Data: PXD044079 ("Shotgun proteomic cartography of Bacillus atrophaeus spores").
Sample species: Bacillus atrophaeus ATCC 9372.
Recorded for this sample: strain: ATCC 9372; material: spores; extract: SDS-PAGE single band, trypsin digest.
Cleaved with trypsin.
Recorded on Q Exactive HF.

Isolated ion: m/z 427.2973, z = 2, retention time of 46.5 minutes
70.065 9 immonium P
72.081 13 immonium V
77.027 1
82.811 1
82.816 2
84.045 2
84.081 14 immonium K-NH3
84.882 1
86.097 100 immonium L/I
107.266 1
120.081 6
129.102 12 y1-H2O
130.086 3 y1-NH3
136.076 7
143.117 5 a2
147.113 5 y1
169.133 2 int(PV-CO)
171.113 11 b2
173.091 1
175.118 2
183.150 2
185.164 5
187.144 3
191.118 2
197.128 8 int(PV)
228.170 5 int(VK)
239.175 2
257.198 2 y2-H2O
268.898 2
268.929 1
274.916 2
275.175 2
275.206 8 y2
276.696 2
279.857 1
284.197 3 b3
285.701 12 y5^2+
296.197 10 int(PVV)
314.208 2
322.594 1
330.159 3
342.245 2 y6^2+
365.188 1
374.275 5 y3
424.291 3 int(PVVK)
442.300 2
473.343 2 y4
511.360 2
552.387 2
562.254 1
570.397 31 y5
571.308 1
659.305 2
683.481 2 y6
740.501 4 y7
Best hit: LGLPVVKK
Est. probability: 0.99
Theoretical neutral mass: 852.5797 Da; Precursor mass error: +0.4 ppm; Intensity explained: 81%; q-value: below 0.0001; Observed mass: 852.580 Da